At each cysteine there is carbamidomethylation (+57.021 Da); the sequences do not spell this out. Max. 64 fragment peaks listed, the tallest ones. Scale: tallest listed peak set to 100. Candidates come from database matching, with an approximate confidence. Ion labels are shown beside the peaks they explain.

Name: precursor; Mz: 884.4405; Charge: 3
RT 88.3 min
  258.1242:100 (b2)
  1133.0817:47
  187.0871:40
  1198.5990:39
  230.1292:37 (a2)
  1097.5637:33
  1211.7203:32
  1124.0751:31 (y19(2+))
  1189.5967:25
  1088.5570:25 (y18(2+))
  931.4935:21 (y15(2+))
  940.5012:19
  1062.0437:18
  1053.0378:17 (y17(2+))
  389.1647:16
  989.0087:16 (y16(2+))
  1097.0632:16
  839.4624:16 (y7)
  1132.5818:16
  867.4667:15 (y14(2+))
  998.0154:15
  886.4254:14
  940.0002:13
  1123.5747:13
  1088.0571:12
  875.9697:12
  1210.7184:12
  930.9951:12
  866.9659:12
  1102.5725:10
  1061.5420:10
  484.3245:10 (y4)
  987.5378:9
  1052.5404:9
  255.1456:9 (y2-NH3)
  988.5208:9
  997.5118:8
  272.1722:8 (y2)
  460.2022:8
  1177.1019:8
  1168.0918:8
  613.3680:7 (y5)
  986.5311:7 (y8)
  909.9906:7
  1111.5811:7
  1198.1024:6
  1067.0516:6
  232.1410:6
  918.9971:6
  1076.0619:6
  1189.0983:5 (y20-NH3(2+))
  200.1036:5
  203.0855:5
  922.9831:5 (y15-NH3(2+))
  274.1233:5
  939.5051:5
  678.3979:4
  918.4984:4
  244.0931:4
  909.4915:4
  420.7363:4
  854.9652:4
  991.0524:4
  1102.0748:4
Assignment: AWM[Oxidation]AAQDQP[Oxidation]HERLVFPEEVLPR, very weak; alternatively AWM[Oxidation]AAQDQPH[Oxidation]ERLVFPEEVLPR, very weak; alternatively AW[Oxidation]MAAQDQP[Oxidation]HERLVFPEEVLPR, very weak; alternatively AW[Oxidation]MAAQDQPH[Oxidation]ERLVFPEEVLPR, very weak

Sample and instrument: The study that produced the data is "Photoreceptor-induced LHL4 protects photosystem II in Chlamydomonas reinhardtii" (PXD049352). This one is from Chlamydomonas reinhardtii. The sample was digested using trypsin. Acquisition instrument: Orbitrap Exploris 480.